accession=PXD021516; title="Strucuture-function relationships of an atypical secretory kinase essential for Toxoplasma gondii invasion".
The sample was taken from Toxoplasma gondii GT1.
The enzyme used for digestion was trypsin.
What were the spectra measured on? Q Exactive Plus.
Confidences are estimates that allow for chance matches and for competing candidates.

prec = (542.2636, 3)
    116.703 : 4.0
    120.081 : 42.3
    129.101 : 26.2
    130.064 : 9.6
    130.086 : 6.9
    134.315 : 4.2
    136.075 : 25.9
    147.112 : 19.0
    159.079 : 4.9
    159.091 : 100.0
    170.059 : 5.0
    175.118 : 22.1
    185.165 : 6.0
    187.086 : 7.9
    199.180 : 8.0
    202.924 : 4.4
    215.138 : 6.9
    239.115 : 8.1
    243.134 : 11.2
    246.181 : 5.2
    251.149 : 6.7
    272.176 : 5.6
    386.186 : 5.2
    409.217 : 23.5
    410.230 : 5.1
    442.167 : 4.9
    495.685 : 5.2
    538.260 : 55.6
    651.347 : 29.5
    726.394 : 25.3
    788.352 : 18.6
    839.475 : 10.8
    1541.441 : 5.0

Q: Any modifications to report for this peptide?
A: No, none.

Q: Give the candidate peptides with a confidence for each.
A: IHSSYAEWLEAYR
Confidence: 99%
Alternatives: none found

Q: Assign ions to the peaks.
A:
- 136.075: immonium Y
- 159.091: immonium W
- 175.118: y1
- 215.138: LE-CO internal
- 243.134: LE internal
- 251.149: b2
- 409.217: y3
- 538.260: y4
- 651.347: y5
- 788.352: b7

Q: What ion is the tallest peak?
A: m/z 159.091 is assigned as immonium W, that is, the immonium ion of tryptophan.

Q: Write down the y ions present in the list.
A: y1, y3, y4 and y5.

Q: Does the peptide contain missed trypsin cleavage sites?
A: Count: 0.

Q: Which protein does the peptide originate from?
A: Uncharacterized protein (TGGT1_275650, A0A125YZ25), residues 351 to 363.